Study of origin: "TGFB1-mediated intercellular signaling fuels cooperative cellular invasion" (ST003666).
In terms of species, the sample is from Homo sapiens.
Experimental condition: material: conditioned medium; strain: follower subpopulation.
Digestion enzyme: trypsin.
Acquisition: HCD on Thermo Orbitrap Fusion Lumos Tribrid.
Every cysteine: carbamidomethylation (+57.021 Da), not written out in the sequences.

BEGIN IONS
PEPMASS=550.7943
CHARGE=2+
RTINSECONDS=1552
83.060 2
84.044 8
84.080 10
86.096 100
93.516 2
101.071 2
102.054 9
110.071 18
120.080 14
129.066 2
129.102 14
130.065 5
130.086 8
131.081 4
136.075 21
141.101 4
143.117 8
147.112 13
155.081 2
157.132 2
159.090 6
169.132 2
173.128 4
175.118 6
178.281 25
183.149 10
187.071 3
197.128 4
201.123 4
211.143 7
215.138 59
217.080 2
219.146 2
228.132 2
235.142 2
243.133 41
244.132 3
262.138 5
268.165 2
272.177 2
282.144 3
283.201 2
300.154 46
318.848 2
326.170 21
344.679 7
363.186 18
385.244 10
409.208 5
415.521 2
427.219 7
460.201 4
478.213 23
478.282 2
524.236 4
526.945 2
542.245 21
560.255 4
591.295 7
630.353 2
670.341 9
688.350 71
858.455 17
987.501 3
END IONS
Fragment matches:
* 86.096 = imm. L/I
* 688.350 = y6
* 215.138 = a2
* 300.154 = b3
* 243.133 = b2
* 478.213 = y4
* 542.245 = int PLDTD
* 326.170 = int PLD
* 363.186 = y3
* 858.455 = y8
* 129.102 = y1-H2O
* 147.112 = y1
* 183.149 = int LP-CO
* 84.080 = imm. K-NH3
* 102.054 = imm. E
* 670.341 = y6-H2O
* 130.086 = y1-NH3
* 84.044 = imm. E-H2O
* 427.219 = int PLDT
* 211.143 = int LP
* 591.295 = y5
* 344.679 = y6^2+
* 262.138 = y2
* 460.201 = y4-H2O
* 187.071 = int EG
* 244.132 = y2-H2O
* 282.144 = b3-H2O
* 987.501 = y9
* 268.165 = int GLP
* 217.080 = int DT
Candidate: LEGLPLDTDK - 99%
Chemical formula: C48H81N11O18
Monoisotopic mass: 1099.5761 Da
Share of listed intensity explained: 75%
Bond coverage: 9 of 9
Protein's organism: Homo sapiens
Measured neutral mass: 1099.574 Da
Termini: one end was not made by the enzyme